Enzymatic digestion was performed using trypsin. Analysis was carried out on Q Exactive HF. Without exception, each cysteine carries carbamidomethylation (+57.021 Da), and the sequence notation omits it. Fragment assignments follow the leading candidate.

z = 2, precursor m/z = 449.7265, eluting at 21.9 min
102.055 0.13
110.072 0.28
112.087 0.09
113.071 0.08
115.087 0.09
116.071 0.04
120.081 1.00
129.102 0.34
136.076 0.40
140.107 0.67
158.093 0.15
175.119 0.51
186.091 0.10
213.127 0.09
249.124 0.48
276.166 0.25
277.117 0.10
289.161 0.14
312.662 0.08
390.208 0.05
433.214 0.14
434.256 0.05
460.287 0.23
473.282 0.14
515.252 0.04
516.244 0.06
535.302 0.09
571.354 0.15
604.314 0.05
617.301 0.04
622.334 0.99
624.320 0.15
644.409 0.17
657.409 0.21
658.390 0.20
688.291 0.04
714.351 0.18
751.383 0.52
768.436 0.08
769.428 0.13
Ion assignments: immonium E = 102.055, immonium R-NH3 = 112.087, immonium F = 120.081, y1-NH3 = 158.093, y1 = 175.119, a2 = 249.124, b2 = 277.117, y3 = 434.256, y4 = 535.302, y5-H2O = 604.314, y5 = 622.334, y6 = 751.383
Match: FESTMKR [0.99]
PTMs: none | Precursor mass error: +0.7 ppm | Share of listed intensity explained: 48% | Bond coverage: 5 of 6 | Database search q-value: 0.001 | Measured neutral mass: 897.438 Da | Order not fixed by the main ion series: M5-K6